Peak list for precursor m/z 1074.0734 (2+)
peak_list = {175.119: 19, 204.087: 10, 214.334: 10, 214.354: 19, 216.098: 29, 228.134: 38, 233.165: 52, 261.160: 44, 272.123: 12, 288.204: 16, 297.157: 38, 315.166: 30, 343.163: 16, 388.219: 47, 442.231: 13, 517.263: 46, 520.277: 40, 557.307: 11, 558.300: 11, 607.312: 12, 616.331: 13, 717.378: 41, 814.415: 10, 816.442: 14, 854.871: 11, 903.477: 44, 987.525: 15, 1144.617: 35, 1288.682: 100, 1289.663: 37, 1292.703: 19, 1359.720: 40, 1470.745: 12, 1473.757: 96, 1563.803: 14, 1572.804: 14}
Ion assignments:
y4	388.22
y5	517.26
y6	616.33
y7	717.38
y8	816.44
y9	903.48
y12	1144.62
y14	1288.68
y15	1359.72
y16	1473.76
y17	1572.80
b2	261.16
b5-H2O	557.31
b5-NH3	558.30
a2	233.17
internal NT	216.10
internal VNT-H2O	297.16
internal VNT	315.17
Suggested sequence: FIVNTVNAGSGALSVTVEGPSK
Probability correct: 99%
Modified residues: none
Matched intensity: 69%
Bond coverage: 12 of 21
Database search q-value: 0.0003
Protein: Uncharacterized protein (DPMN_118122, A0A9D4JN80)
Position in protein: 3644-3665
Organism: Dreissena polymorpha
Precursor neutral mass: 2146.132 Da
Residues whose order the peaks leave open: F1-I2, V3-T5, G9-S10, G11-L13, G19-K22

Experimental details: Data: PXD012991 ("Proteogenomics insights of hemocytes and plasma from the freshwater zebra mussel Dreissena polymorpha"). Material from Dreissena polymorpha was analysed. Digestion of the proteins employed trypsin. Note that the instrument was Q Exactive.